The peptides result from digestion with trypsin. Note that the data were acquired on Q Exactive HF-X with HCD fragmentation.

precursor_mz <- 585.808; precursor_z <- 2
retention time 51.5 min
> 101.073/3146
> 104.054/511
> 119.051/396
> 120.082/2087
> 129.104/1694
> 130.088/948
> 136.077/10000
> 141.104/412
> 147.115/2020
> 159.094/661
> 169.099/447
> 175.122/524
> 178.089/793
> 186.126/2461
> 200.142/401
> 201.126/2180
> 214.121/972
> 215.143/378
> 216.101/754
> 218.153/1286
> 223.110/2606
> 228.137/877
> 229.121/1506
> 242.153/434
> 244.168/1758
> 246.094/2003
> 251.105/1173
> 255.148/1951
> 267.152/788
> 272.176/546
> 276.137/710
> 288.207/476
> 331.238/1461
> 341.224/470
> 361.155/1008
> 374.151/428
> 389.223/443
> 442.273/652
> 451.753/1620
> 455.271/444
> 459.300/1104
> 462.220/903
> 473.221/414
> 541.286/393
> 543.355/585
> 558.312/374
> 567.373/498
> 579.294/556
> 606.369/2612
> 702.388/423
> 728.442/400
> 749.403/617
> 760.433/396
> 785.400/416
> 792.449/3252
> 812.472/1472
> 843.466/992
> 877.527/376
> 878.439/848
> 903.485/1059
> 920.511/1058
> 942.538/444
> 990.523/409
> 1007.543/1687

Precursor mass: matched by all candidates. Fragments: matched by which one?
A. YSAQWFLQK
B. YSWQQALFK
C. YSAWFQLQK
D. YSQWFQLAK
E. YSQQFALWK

Result: D, YSQWFQLAK. Tally of matched b and y ions: 4 for A, 5 for B, 4 for C, 9 for D and 5 for E.

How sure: 0.99
Identified fragments:
101.07 Q immonium
120.08 F immonium
129.10 y1-18
130.09 y1-17
136.08 Y immonium
147.12 y1
159.09 W immonium
200.14 y2-18
201.13 y2-17
216.10 int SQ
218.15 y2
223.11 a2
242.15 int QL
251.11 b2
276.14 int FQ
331.24 y3
361.16 b3-18
389.22 int FQL
442.27 y4-17
459.30 y4
462.22 int QWF
606.37 y5
792.45 y6
903.49 y7-17
920.51 y7
990.52 y8-17
1007.54 y8